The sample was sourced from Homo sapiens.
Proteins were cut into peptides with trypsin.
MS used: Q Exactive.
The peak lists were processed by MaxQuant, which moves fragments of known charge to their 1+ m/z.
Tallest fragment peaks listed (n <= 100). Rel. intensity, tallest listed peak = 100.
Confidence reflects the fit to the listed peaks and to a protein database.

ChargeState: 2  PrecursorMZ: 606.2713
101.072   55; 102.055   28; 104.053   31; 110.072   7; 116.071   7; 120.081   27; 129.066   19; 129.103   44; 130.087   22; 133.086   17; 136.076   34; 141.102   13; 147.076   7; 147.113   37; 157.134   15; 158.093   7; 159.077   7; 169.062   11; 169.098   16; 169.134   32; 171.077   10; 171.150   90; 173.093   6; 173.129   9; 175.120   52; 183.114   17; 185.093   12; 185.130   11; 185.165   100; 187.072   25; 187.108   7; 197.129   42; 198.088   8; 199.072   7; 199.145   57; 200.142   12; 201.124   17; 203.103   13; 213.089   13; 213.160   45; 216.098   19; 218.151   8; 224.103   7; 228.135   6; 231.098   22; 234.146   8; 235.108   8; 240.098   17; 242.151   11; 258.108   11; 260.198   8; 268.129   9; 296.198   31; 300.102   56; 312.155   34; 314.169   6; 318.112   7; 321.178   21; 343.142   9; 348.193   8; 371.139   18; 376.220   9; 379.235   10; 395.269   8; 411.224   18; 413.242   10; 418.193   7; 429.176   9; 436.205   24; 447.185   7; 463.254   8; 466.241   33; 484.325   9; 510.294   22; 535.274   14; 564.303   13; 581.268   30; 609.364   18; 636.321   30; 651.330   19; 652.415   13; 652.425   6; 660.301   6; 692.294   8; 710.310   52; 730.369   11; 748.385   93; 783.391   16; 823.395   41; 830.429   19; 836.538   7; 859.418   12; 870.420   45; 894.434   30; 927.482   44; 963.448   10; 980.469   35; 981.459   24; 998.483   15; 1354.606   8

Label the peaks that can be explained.
Q immonium = 101.072, a1 = 102.055, M immonium = 104.053, Y immonium = 136.076, y1-NH3 = 158.093, a2 = 159.077, b2-H2O = 169.062, y1 = 175.120, b2 = 187.072, b3-H2O = 300.102, internal-ALE = 314.169, b3 = 318.112, b4-H2O = 371.139, y3 = 466.241, y4 = 581.268, y5-H2O = 692.294, y5 = 710.310, y6 = 823.395, y7 = 894.434

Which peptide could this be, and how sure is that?
EGMALEDYQR (0.99)

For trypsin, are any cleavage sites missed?
None present.

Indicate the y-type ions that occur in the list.
y1, y3, y4, y5, y6 and y7.

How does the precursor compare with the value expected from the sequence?
Calc. m/z 606.2717, error -0.7 ppm.

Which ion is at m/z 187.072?
Peak at m/z 187.072, assigned b2: the first 2 residues (EG), charge 1+.